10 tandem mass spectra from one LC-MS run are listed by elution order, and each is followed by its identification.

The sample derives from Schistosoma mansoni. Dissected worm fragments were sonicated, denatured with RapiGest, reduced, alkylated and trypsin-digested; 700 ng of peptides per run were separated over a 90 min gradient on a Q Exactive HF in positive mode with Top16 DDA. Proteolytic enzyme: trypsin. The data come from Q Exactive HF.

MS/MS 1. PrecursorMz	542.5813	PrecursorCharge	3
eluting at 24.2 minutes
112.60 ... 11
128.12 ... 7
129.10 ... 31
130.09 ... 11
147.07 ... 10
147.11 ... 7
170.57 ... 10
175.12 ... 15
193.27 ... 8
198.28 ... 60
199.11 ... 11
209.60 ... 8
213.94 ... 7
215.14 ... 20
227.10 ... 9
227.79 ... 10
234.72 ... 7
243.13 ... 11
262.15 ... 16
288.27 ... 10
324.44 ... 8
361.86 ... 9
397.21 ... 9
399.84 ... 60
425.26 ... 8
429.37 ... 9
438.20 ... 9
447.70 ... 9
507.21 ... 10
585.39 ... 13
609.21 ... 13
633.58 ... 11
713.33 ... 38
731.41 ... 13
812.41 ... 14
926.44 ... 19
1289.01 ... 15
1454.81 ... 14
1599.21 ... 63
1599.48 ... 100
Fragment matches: 175.12 (y1); 262.15 (y2); 713.33 (y6); 812.41 (y7); 926.44 (y8); 243.13 (b2); 215.14 (a2)
Sequence: IEPEC[Carbamidomethyl]ANVGQHESR [good]
Modifications: carbamidomethylation on C5
Precursor error: -2.6 ppm
Bonds covered: 6 of 13
Neutral mass: 1624.722 Da

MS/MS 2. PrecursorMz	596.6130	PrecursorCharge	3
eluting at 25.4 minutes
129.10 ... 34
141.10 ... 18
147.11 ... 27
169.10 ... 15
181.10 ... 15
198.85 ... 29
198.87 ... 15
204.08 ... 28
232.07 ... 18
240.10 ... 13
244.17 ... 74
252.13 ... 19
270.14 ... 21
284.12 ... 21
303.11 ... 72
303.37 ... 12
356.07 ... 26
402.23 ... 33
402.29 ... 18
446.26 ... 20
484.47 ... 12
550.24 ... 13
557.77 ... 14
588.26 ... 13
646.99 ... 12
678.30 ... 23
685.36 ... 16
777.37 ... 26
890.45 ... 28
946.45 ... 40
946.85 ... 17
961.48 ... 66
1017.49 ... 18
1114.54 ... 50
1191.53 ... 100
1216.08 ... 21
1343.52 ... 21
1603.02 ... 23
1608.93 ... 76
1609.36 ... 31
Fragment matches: 147.11 (y1); 244.17 (y2); 446.26 (y4); 946.45 (y8); 1017.49 (y9); 1114.54 (y10); 557.77 (y10 2+); 129.10 (y1-H2O); 252.13 (internal PTA-H2O); 270.14 (internal PTA); 284.12 (internal PAD)
Sequence: TSSEPTAPADEQQTTPK [good]
Modifications: none
Precursor error: -2.8 ppm
Bonds covered: 6 of 16
Neutral mass: 1786.817 Da
Likely co-fragmented peptide: C[Carbamidomethyl]AALVQQSC[Carbamidomethyl]R, charge 2, m/z 596.78; its peaks: 232.07 (b2); 303.11 (b3); 550.24 (y4); 678.30 (y5); 777.37 (y6); 890.45 (y7); 961.48 (y8)

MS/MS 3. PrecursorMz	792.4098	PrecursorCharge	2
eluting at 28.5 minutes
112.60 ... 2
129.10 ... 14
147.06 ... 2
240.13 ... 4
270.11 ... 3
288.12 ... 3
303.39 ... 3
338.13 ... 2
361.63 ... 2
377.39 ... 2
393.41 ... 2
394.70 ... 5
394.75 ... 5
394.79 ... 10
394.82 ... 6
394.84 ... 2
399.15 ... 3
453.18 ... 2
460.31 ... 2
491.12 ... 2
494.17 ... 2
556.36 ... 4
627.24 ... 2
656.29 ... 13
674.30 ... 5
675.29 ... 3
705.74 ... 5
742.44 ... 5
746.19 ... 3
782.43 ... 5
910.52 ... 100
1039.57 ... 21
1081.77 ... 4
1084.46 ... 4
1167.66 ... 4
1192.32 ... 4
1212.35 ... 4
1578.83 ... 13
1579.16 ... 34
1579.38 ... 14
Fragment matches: 556.36 (y5); 742.44 (y6); 910.52 (y8); 1039.57 (y9); 1167.66 (y10); 288.12 (b3); 674.30 (b6); 129.10 (y1-H2O); 270.11 (b3-H2O); 399.15 (b4-H2O); 656.29 (b6-H2O)
Sequence: ESAEKEPAWGPVRK [good]
Modifications: none
Precursor error: -3.3 ppm
Bonds covered: 6 of 13
Neutral mass: 1582.805 Da

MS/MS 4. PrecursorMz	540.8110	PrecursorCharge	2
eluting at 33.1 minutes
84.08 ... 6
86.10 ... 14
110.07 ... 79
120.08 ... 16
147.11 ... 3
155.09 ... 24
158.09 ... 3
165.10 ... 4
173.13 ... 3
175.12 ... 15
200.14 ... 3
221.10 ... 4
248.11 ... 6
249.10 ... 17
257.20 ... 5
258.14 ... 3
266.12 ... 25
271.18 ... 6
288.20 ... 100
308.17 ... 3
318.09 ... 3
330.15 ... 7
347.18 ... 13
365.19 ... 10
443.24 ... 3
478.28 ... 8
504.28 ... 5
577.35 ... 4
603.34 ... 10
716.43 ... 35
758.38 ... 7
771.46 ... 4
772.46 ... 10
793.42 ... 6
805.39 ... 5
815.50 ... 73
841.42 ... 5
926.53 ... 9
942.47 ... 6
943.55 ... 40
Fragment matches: 175.12 (y1); 288.20 (y2); 504.28 (y4); 603.34 (y5); 716.43 (y6); 815.50 (y7); 943.55 (y8); 266.12 (b2); 365.19 (b3); 478.28 (b4); 577.35 (b5); 793.42 (b7); 158.09 (y1-NH3); 271.18 (y2-NH3); 926.53 (y8-NH3); 248.11 (b2-H2O); 249.10 (b2-NH3); 347.18 (b3-H2O); 86.10 (imm. L/I); 110.07 (imm. H)
Sequence: HQVLVTDIR [firm]
Modifications: none
Precursor error: -1.2 ppm
Bonds covered: 7 of 8
Neutral mass: 1079.607 Da

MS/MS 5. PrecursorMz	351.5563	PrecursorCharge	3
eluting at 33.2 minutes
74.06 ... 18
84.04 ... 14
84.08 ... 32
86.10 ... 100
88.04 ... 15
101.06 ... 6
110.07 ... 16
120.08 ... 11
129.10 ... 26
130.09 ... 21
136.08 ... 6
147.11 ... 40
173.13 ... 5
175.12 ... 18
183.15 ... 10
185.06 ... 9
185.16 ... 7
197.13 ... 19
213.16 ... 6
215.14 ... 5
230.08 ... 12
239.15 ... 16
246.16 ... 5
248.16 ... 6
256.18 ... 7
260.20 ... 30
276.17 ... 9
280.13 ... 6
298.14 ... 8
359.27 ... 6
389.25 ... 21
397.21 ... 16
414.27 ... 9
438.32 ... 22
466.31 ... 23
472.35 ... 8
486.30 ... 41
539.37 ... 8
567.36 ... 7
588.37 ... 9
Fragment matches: 175.12 (y1); 276.17 (y2); 389.25 (y3); 486.30 (y4); 256.18 (b2); 466.31 (b4); 567.36 (b5); 239.15 (b2-NH3); 120.08 (b2-NH3 2+); 438.32 (a4); 539.37 (a5); 74.06 (imm. T); 86.10 (imm. L/I)
Sequence: VRPLTPLTR [firm]
Modifications: none
Precursor error: -3.0 ppm
Bonds covered: 6 of 8
Neutral mass: 1051.647 Da

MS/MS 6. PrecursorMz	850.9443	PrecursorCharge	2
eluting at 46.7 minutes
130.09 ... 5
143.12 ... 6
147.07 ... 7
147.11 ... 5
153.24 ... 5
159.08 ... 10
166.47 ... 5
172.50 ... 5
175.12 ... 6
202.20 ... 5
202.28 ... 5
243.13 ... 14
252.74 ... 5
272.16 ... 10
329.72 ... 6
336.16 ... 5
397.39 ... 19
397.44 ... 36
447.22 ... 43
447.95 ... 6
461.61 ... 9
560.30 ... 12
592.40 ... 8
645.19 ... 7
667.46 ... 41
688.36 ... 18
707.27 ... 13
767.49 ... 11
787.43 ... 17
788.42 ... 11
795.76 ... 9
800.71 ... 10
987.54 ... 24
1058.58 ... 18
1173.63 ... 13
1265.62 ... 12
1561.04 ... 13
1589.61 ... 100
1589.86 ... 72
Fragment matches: 147.11 (y1); 447.22 (y4); 560.30 (y5); 688.36 (y6); 787.43 (y7); 987.54 (y9); 1058.58 (y10); 159.08 (b2); 272.16 (b3); 130.09 (y1-NH3)
Sequence: SALEQNASIVQIGNEK [firm]
Modifications: none
Precursor error: -0.0 ppm
Bonds covered: 9 of 15
Neutral mass: 1699.874 Da

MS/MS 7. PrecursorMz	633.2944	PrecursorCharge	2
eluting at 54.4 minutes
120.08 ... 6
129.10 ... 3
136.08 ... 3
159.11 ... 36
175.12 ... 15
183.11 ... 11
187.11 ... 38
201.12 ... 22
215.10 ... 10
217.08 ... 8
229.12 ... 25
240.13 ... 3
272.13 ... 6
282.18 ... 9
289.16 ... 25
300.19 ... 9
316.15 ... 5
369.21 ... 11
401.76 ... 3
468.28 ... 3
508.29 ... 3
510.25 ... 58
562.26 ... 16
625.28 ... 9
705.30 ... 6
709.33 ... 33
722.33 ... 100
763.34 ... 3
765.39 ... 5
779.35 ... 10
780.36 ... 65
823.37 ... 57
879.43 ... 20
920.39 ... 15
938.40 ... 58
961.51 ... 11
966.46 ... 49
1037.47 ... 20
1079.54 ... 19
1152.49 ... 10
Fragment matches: 175.12 (y1); 510.25 (y4); 625.28 (y5); 722.33 (y6); 823.37 (y7); 938.40 (y8); 1037.47 (y9); 1152.49 (y10); 229.12 (b2); 705.30 (y6-NH3); 920.39 (y8-H2O); 201.12 (a2); 300.19 (a3); 215.10 (internal DV); 217.08 (internal DT); 316.15 (internal VDT); 120.08 (imm. F)
Sequence: LDVDTPDGFMR [firm]
Modifications: none
Precursor error: -1.2 ppm
Bonds covered: 8 of 10
Neutral mass: 1264.574 Da
Likely co-fragmented peptide: SVLSVAFSADNR, charge 2, m/z 633.33; its peaks: 187.11 (b2); 289.16 (y2); 562.26 (y5); 709.33 (y6); 780.36 (y7); 879.43 (y8); 966.46 (y9); 1079.54 (y10)

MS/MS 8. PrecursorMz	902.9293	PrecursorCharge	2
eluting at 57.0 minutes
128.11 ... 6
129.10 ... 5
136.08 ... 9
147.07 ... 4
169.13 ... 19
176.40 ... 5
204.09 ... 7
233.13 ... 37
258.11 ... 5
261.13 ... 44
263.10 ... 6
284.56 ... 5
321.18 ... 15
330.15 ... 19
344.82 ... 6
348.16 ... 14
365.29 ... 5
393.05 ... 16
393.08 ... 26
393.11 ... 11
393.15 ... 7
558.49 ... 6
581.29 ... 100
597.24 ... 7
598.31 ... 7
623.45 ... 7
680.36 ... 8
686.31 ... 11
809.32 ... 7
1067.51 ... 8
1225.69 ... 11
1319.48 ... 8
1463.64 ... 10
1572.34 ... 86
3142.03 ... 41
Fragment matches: 321.18 (y3); 581.29 (y5); 680.36 (y6); 1067.51 (y9); 261.13 (b2); 348.16 (b3); 129.10 (y1-H2O); 330.15 (b3-H2O); 233.13 (a2); 136.08 (imm. Y)
Sequence: M[Oxidation]LSYINC[Carbamidomethyl]INVPYSSK [good]
Modifications: oxidation on M1 and carbamidomethylation on C7
Precursor error: -5.3 ppm
Bonds covered: 6 of 14
Neutral mass: 1803.844 Da

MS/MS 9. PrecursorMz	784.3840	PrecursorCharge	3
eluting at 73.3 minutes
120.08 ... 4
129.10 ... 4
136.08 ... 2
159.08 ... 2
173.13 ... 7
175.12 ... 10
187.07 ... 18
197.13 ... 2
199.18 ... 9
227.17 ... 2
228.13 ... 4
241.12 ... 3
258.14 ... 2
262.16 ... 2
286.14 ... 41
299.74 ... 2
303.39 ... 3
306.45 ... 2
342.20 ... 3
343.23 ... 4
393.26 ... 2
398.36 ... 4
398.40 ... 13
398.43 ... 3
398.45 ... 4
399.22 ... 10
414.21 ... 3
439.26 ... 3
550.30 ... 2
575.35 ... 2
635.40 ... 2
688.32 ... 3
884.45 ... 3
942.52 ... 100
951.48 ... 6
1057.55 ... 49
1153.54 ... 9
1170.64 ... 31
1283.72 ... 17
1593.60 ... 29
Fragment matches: 175.12 (y1); 550.30 (y4); 951.48 (y8); 1153.54 (y10); 228.13 (b2); 414.21 (b3); 120.08 (imm. F)
Sequence: INWLGPDGM[Oxidation]VVSDSSNIVFER [good]
Modifications: oxidation on M9
Precursor error: +1.6 ppm
Bonds covered: 6 of 20
Neutral mass: 2350.130 Da

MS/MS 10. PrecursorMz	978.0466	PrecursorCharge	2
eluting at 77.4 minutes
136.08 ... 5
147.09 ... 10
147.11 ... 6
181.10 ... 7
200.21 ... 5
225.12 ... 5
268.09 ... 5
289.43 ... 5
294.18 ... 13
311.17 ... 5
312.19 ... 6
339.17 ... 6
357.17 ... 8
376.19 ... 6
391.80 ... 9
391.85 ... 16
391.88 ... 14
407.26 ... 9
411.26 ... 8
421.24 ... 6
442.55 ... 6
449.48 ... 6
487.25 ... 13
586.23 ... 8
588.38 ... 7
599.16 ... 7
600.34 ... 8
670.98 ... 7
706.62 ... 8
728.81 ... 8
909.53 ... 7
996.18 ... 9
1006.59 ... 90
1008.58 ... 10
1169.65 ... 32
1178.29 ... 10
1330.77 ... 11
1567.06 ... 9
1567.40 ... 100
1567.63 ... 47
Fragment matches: 147.11 (y1); 487.25 (y5); 600.34 (y6); 909.53 (y9); 1006.59 (y10); 1169.65 (y11); 376.19 (b3); 294.18 (internal PPV); 312.19 (internal PTL); 407.26 (internal PPVI); 411.26 (internal PTLV); 136.08 (imm. Y)
Sequence: IFDPTLVYPPVIIGPEGK [good]
Modifications: none
Precursor error: -1.5 ppm
Bonds covered: 7 of 17
Neutral mass: 1954.079 Da